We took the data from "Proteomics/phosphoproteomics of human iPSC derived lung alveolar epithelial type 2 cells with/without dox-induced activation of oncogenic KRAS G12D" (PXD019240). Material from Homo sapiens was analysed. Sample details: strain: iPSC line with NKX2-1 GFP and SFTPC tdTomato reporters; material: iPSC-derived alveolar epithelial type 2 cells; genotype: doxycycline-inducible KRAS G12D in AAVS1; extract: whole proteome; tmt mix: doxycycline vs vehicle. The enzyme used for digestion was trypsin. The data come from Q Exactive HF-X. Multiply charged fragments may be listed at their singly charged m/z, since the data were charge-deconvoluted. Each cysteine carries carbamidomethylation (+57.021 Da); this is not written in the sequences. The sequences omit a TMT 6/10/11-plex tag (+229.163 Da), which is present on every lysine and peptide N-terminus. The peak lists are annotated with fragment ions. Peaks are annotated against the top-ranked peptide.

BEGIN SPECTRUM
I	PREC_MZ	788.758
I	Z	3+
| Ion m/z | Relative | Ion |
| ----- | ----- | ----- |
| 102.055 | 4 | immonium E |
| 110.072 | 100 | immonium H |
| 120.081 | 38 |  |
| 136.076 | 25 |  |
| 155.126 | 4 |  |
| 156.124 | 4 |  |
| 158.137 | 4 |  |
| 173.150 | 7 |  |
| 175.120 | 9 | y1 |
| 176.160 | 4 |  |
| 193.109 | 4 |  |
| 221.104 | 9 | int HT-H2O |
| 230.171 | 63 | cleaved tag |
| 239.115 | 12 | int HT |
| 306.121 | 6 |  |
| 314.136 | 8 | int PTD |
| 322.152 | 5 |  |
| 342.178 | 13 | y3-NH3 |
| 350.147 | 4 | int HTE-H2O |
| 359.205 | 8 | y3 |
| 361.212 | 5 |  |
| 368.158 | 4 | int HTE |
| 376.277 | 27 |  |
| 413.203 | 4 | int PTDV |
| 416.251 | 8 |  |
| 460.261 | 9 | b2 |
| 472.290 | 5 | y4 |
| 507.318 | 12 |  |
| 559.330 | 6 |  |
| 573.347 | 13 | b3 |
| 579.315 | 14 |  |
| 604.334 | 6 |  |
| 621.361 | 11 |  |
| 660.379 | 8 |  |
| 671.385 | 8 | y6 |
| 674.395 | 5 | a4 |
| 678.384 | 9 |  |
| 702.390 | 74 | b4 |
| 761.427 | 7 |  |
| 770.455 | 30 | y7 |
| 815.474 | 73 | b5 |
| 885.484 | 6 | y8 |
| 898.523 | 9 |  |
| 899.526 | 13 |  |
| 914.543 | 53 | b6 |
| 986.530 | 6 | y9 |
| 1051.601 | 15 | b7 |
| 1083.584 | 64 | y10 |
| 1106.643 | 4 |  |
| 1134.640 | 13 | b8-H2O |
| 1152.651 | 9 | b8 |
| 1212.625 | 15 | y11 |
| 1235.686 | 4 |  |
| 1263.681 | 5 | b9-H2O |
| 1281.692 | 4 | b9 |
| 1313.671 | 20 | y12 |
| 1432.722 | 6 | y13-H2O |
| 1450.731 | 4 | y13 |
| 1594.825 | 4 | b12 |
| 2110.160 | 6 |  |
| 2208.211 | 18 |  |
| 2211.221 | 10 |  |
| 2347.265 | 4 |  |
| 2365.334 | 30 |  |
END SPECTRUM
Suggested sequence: ETIELVHTEPTDVAQLPSR, firm, 99%
Theoretical neutral mass: 2363.2535 Da | Intensity explained: 69% | Cleavages seen: 15 of 18 | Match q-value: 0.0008 | Protein match: Twinfilin-2 (TWF2, Q6IBS0) | Protein's organism: Homo sapiens | Precursor neutral mass: 2363.252 Da